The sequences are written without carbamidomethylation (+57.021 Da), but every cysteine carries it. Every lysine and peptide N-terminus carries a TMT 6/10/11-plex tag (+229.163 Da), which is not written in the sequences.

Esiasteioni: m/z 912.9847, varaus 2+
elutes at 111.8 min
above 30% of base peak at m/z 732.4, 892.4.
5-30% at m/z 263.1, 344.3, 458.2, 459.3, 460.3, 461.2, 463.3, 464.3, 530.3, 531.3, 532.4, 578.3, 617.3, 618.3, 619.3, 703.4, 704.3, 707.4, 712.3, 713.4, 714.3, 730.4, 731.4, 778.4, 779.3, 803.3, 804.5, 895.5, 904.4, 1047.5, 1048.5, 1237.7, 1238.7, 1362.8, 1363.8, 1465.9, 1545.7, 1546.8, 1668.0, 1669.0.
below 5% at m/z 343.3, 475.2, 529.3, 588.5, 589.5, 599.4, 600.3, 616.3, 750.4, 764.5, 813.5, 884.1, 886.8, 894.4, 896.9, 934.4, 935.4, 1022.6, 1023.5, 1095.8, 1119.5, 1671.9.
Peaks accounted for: y2 +SK 463.3; y3 +D 578.3; y4 +E 707.4; y5 +A 778.4; y7 +MI 1022.6; y9 +SQ 1237.7; y9++ 619.3; y11++ +GL 704.3; b3 +MGG 475.2; b4 +L 588.5; b6 +SQ 803.3; b7 +M 934.4; b8 +I 1047.5; b11 +AED 1362.8; b3-NH3 458.2; y2 iso1 464.3; y5 iso1 779.3
Interpretation: MGGLSQMIAEDSK
Match probability: 99%
Theoretical neutral mass: 1823.9527 Da
Mass error: +1.2 ppm
Backbone bonds with an ion: 9 of 12
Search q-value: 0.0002
Protein: Uncharacterized protein (PAPYR_8117, A0ABQ8UGT9)
Protein positions: 523-535
Organism: Paratrimastix pyriformis
Stretches of unproven order: M1-G2, S5-Q6, S12-K13

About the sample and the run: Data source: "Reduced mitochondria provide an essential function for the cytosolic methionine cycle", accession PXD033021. The material is from Paratrimastix pyriformis. Experimental condition: material: cells; tmt channels: differential centrifugation subcellular fractions (LOPIT). Proteins were proteolysed with trypsin. The instrument in this experiment was Orbitrap Fusion; ions were fragmented by CID. Fragment tolerance: 0.5 m/z.